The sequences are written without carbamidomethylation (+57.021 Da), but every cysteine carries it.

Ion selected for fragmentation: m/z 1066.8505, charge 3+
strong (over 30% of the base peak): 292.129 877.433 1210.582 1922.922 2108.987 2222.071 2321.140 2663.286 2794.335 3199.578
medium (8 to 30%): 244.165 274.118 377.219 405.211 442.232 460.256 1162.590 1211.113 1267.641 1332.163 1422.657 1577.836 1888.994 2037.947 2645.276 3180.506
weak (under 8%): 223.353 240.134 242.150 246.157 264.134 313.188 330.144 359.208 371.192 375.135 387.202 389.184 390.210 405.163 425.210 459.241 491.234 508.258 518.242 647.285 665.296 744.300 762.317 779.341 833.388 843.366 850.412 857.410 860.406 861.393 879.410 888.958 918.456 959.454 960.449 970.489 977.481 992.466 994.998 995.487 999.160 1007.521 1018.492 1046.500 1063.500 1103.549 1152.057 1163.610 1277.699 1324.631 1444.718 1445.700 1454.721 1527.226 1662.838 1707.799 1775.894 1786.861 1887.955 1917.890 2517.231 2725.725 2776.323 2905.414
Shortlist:
1) FGSLMENVVLADSKREPDFADGSLTENTR - 99%
Chemical formula: C136H216N38O49S; Monoisotopic mass: 3197.5299 Da; Protein's organism: Nitrososphaera viennensis; Order not shown by the fragments: F1-S3, R15-E16, P17-D18, G22-E26, N27-R29
Fragment assignments: 390.21 -> y3, 877.43 -> y8, 992.47 -> y9, 1063.50 -> y10, 1210.58 -> y11, 1422.66 -> y13, 1707.80 -> y15, 918.46 -> y16^2, 1922.92 -> y17, 2037.95 -> y18, 2108.99 -> y19, 2222.07 -> y20, 2321.14 -> y21, 1267.64 -> y23^2, 2663.29 -> y24, 1332.16 -> y24^2, 2794.34 -> y25, 292.13 -> b3, 405.21 -> b4, 665.30 -> b6, 779.34 -> b7, 977.48 -> b9, 888.96 -> b16^2, 995.00 -> b18^2, 1046.50 -> y19-17^2, 1152.06 -> y21-18^2, 2517.23 -> y23-17, 2645.28 -> y24-18, 2776.32 -> y25-18, 1445.70 -> y26-17^2, 274.12 -> b3-18, 387.20 -> b4-18, 518.24 -> b5-18, 647.29 -> b6-18, 762.32 -> b7-17, 860.41 -> b8-18, 861.39 -> b8-17, 959.45 -> b9-18, 960.45 -> b9-17, 2905.41 -> b27-18, 264.13 -> a3, 377.22 -> a4, 313.19 -> int NVV, 375.14 -> int MEN, 389.18 -> int GSLM, 442.23 -> int ENVV

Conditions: The origin of the sample is Nitrososphaera viennensis EN76. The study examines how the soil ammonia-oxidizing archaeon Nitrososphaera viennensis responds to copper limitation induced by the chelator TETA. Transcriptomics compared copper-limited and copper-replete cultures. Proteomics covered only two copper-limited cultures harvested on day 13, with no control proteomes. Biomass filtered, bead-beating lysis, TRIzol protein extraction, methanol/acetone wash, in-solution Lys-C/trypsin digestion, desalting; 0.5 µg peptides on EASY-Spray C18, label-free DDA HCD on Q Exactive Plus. The sample: strain: EN76; material: cells; treatment: copper limitation (TETA chelator); time: 13 days; extract: TRIzol protein extract. The protease used was trypsin. The instrument used was Q Exactive Plus. Fragment m/z values are singly charged equivalents where a charge could be assigned, and as recorded otherwise.